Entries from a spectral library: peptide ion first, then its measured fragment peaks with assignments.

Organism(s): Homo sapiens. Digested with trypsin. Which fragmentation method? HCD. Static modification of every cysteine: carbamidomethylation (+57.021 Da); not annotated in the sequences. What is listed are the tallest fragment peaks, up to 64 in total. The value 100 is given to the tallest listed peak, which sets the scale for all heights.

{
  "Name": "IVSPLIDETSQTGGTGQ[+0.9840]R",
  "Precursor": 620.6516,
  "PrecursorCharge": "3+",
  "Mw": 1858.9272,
  "mz_values": [157.098,175.120,183.150,185.093,185.165,187.108,211.145,213.160,216.099,217.083,229.119,245.077,280.166,298.177,300.192,317.147,324.229,328.115,346.125,361.184,383.267,385.677,394.189,397.245,411.261,415.146,439.256,462.230,510.332,514.920,519.253,526.290,558.266,568.300,575.292,576.276,623.415,651.335,655.333,659.315,676.339,677.323,738.346,756.383,771.875,780.880,787.371,788.361,805.382,815.391,825.398,857.376,867.482,874.403,875.392,892.415,975.454,993.463,1104.498,1122.506,1219.525,1237.534,1332.594,1350.628],
  "intensity_values": [8,12,14,12,69,5,20,49,10,4,5,14,4,33,19,5,12,6,8,12,7,4,10,5,15,5,17,8,17,5,29,10,6,6,12,100,14,6,10,7,9,91,6,6,8,4,9,13,26,6,5,4,5,11,7,25,7,13,5,6,13,17,6,6],
  "label": ["internal-SP-CO","y1","internal-PL-CO","internal-SP","a2","internal-VS","internal-PL","b2","internal-SQ","internal-DE-CO","internal-ID","internal-DE","internal-SPL-H2O","internal-SPL","b3","internal-TSQ","internal-PLI","internal-DET-H2O","internal-DET","y3","","","y8-H2O^2","b4","internal-SPLI","","internal-PLID","y4","b5","","y5","","y6-H2O","internal-PLIDE","","y6","b6","","","y7-H2O","","y7","","","y15-H2O^2","y15^2","y8-H2O","y8-NH3","y8","y16-H2O^2","","","b8","y9-H2O","y9-NH3","y9","y10-H2O","y10","y11-H2O","y11","y12-H2O","y12","","y13"]
}
Match probability: 0.99

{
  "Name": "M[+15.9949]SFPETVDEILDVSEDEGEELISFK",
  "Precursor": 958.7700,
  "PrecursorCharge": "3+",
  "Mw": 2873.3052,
  "mz_values": [217.083,235.075,245.077,294.181,312.151,338.870,342.203,356.880,358.162,381.214,382.143,401.362,404.680,436.835,494.298,521.066,521.140,526.715,534.258,535.738,542.244,583.262,583.756,607.382,668.717,736.426,772.346,790.340,808.353,843.293,851.265,889.341,922.488,1012.485,1034.410,1051.548,1052.415,1118.577,1165.516,1166.548,1295.602,1382.628,1383.649,1393.627,1481.698,1596.734,1597.734],
  "intensity_values": [9,30,23,22,5,5,9,23,5,100,32,4,7,5,25,8,7,20,5,4,10,10,6,8,5,10,5,10,9,5,5,6,28,7,6,14,35,6,9,42,23,49,36,9,8,10,18],
  "label": ["internal-SE","b2","internal-DE","y2","","","internal-ILD","","internal-DEI","y3","b3","","","","y4","","","","","","internal-PETVD","","","y5","","y6","","b7-H2O","b7","","","","y8","","b9-H2O","y9","b9","","b10","y10","y11","y12","","b12","y13","y14","y14 13C"]
}
Match probability: 0.90

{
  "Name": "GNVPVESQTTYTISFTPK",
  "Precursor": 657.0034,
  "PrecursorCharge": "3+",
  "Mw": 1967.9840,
  "mz_values": [101.072,102.056,110.072,120.081,127.050,129.066,129.102,130.087,136.076,143.119,147.113,155.045,159.092,169.134,172.072,175.120,185.165,187.144,191.118,197.129,199.181,201.124,207.113,210.026,212.103,214.119,215.139,216.099,219.113,219.148,226.119,226.155,227.176,229.117,235.107,237.124,242.151,243.145,244.166,261.156,271.141,283.104,284.161,286.177,326.171,345.214,362.205,395.200,475.289,541.266,579.316,624.304,643.329,662.329,692.399,707.329,777.420,785.490,793.449,878.470,956.507,1025.542,1096.576,1285.665],
  "intensity_values": [17,7,15,47,21,7,42,19,48,7,32,24,10,43,100,11,9,75,12,34,27,21,6,13,11,7,40,7,11,7,15,10,14,9,6,10,8,11,54,8,13,11,8,10,24,14,8,7,7,7,28,7,9,7,13,7,7,7,19,10,11,7,10,7],
  "label": ["immonium Q","immonium E","","immonium F","","","y1-H2O","y1-NH3","immonium Y","","y1","b2-NH3","","","b2","","","","","","","","","","","","","","","","","y2-H2O","","","","","","a3","y2","","b3","","","","internal-PVE","y3","","","","internal-PVESQ","y5","","","","y6","","","","y7","","y8","","",""]
}
Match probability: 0.99